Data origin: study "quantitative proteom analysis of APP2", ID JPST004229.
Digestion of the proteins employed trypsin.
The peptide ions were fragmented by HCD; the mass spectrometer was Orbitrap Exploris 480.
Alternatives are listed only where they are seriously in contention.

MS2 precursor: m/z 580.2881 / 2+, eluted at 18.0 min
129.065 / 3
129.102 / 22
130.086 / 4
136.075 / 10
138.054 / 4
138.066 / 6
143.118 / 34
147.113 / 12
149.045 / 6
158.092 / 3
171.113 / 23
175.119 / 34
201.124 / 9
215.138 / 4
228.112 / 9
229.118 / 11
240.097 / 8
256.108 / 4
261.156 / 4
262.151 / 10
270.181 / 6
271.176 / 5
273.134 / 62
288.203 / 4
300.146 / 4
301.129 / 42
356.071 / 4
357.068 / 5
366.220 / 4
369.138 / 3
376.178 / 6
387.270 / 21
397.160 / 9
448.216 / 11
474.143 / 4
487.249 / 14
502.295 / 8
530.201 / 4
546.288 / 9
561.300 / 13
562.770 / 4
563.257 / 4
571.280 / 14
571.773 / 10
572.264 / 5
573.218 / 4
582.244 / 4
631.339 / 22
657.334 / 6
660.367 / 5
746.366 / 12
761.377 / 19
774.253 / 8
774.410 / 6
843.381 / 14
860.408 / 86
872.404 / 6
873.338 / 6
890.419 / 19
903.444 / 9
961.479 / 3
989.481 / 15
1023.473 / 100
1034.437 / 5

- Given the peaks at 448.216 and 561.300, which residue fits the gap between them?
  The residue mass of leucine or isoleucine (L/I) is 113.084, which matches the gap of 113.084.

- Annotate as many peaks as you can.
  {"175.119": "y1", "262.151": "y2", "448.216": "y4", "561.300": "y5", "660.367": "y6", "774.410": "y7", "903.444": "y8", "158.092": "y1-NH3", "240.097": "b2-NH3", "369.138": "b3-NH3", "571.280": "p-H2O(2+)", "571.773": "p-NH3(2+)"}

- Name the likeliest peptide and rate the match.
  #1 QQENVLGESR: 99%
Likely interfering peptide: HYNDEDVIR (2+, m/z 580.77): y2 288.203, b2 301.129, y3 387.270, y4 502.295, b4 530.201, y5 631.339, y6 746.366, y7 860.408, b7 873.338, y8 1023.473